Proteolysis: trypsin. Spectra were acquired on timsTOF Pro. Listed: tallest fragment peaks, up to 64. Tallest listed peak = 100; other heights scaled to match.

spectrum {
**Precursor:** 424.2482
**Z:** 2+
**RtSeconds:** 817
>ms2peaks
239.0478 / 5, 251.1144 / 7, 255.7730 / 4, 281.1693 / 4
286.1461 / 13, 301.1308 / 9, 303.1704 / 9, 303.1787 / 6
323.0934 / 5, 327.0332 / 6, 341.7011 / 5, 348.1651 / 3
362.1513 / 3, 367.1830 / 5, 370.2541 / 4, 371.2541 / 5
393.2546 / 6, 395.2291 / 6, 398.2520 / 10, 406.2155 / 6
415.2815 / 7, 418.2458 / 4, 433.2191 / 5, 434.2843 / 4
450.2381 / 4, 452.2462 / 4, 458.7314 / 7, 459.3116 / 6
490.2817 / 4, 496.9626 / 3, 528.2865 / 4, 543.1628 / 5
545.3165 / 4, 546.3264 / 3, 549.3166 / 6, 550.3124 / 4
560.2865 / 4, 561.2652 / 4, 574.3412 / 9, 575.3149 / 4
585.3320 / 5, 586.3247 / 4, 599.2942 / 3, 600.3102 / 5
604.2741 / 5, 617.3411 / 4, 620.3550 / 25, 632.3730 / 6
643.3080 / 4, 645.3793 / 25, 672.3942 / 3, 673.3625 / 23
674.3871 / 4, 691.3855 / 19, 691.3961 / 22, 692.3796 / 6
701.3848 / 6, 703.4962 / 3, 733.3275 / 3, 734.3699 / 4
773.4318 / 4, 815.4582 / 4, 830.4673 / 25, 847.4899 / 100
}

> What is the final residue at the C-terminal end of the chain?
R (arginine).

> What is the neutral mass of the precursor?
A neutral mass of 846.482 Da follows from (m/z − 1.00728) × 2.

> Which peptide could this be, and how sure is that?
RAAVFGAR, 0.99

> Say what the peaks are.
- 281.1693: b3-H2O
- 286.1461: y3-NH3
- 303.1787: y3
- 370.2541: a4
- 398.2520: b4
- 433.2191: y4-NH3
- 450.2381: y4
- 528.2865: b5-NH3
- 545.3165: b5
- 549.3166: y5
- 620.3550: y6
- 691.3855: y7
- 847.4899: prec